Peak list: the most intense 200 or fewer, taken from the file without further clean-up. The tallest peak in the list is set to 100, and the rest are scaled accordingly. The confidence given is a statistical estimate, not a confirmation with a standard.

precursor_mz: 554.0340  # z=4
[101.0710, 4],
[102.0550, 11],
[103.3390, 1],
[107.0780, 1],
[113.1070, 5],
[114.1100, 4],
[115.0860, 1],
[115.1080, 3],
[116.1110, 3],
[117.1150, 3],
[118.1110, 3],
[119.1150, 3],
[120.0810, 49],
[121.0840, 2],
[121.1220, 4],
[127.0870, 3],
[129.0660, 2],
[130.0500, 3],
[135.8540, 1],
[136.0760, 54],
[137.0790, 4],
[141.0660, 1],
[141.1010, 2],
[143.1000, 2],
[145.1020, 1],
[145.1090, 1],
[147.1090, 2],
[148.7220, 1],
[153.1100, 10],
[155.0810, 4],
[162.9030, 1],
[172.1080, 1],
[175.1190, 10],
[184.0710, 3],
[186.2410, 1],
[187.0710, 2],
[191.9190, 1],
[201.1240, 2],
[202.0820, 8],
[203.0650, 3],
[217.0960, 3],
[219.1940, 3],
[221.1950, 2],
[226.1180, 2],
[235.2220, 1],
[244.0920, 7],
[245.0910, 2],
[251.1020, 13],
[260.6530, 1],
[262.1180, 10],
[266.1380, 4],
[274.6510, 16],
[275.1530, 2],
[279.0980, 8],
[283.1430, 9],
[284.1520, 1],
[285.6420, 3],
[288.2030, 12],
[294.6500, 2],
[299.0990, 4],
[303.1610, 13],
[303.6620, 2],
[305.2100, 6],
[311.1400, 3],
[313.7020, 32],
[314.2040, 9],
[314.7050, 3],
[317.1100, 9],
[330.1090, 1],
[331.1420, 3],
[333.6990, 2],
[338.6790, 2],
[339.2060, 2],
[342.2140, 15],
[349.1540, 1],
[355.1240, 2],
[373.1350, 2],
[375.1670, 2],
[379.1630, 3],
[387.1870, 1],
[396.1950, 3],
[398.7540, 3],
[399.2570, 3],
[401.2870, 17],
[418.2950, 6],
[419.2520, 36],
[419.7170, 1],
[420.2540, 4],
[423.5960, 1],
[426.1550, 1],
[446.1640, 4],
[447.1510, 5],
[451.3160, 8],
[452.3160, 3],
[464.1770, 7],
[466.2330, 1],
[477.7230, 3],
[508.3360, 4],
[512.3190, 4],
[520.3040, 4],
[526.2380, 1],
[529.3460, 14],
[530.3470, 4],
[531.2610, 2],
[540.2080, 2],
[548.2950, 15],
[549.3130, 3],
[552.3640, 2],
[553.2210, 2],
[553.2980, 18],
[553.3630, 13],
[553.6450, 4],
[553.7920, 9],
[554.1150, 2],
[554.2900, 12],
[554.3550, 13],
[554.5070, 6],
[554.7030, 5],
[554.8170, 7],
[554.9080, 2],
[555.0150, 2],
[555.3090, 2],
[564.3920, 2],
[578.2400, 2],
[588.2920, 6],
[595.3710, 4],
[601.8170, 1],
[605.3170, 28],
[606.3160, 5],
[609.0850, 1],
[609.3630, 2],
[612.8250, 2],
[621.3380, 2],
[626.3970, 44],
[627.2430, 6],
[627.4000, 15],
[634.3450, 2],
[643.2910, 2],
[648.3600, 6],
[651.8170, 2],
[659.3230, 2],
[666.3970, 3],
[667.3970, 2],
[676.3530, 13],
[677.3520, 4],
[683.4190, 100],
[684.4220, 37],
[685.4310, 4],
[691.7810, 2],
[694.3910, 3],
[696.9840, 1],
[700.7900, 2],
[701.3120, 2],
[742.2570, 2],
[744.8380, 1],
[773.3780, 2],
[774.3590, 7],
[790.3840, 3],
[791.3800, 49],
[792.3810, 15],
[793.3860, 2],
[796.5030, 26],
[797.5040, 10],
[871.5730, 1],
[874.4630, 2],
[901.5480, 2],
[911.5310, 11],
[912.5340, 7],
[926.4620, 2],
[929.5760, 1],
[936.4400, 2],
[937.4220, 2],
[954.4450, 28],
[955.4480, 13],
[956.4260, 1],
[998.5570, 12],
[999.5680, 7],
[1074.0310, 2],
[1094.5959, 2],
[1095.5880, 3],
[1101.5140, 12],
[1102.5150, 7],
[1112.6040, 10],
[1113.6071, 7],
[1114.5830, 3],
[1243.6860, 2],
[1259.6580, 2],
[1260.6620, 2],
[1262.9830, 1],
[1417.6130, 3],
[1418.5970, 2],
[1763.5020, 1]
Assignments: 175.1190 is y_1 | 288.2030 is y_2 | 401.2870 is y_3 | 529.3460 is y_4 | 626.3970 is y_5 | 313.7020 is y_5^2 | 683.4190 is y_6 | 342.2140 is y_6^2 | 796.5030 is y_7 | 398.7540 is y_7^2 | 911.5310 is y_8 | 998.5570 is y_9 | 1112.6040 is y_10 | 1259.6580 is y_11 | 419.2520 is b_1 | 548.2950 is b_2 | 605.3170 is b_3 | 676.3530 is b_4 | 791.3800 is b_5 | 954.4450 is b_6 | 1101.5140 is b_7 | 1417.6130 is b_10 | 512.3190 is y_4-NH3 | 609.3630 is y_5-NH3 | 666.3970 is y_6-NH3 | 333.6990 is y_6-NH3^2 | 1094.5959 is y_10-H2O | 1095.5880 is y_10-NH3 | 621.3380 is y_11-H2O^2 | 588.2920 is b_3-NH3 | 659.3230 is b_4-NH3 | 773.3780 is b_5-H2O | 774.3590 is b_5-NH3 | 936.4400 is b_6-H2O | 937.4220 is b_6-NH3 | 520.3040 is a_2 | 648.3600 is a_4 | 127.0870 is internal-GP-CO | 129.0660 is internal-GA | 155.0810 is internal-GP | 184.0710 is internal-NS-H2O | 187.0710 is internal-EG | 202.0820 is internal-NS | 203.0650 is internal-SD | 226.1180 is internal-PQ | 244.0920 is internal-GAD | 251.1020 is internal-DY-CO | 262.1180 is internal-FN | 279.0980 is internal-DY | 283.1430 is internal-YF-CO | 299.0990 is internal-NSD-H2O | 311.1400 is internal-YF | 317.1100 is internal-NSD | 373.1350 is internal-EGAD | 464.1770 is internal-FNSD | 540.2080 is internal-DYFN | 101.0710 is Q immonium | 102.0550 is E immonium | 136.0760 is Y immonium | 305.2100 is intact tag | 113.1070 is reporter ion | 114.1100 is reporter ion | 115.1080 is reporter ion | 116.1110 is reporter ion | 117.1150 is reporter ion | 118.1110 is reporter ion | 119.1150 is reporter ion | 121.1220 is reporter ion | 137.0790 is Y immonium isotope | 314.2040 is y_5^2 isotope | 314.7050 is y_5^2 2nd isotope | 399.2570 is y_7^2 isotope | 420.2540 is b_1 isotope | 530.3470 is y_4 isotope | 606.3160 is b_3 isotope | 627.4000 is y_5 isotope | 667.3970 is y_6-NH3 isotope | 677.3520 is b_4 isotope | 684.4220 is y_6 isotope | 685.4310 is y_6 2nd isotope | 792.3810 is b_5 isotope | 793.3860 is b_5 2nd isotope | 797.5040 is y_7 isotope | 912.5340 is y_8 isotope | 955.4480 is b_6 isotope | 999.5680 is y_9 isotope | 1102.5150 is b_7 isotope | 1113.6071 is y_10 isotope | 1260.6620 is y_11 isotope
Top hit: (+304.21)-NEGADYFNSDIGPQILR [very high, 99%]
Modified residues: an iTRAQ 8-plex tag on the N-terminus
Elemental formula: C90[13C]7H149N26[15N]O32
Precursor mass error: +0.1 ppm
Explained intensity: 71%
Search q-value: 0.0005
Organism: Phaeodactylum tricornutum
Precursor neutral mass: 2212.107 Da
Residues the ladder does not order: none

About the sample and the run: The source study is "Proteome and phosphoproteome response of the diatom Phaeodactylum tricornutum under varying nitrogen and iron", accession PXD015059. Origin (species): Phaeodactylum tricornutum. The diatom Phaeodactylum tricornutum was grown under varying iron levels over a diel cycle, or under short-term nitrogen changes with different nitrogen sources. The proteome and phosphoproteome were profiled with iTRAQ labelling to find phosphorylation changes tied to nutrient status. The sample: material: cells. The proteins underwent trypsin digestion. Instrument of acquisition: LTQ Orbitrap Velos.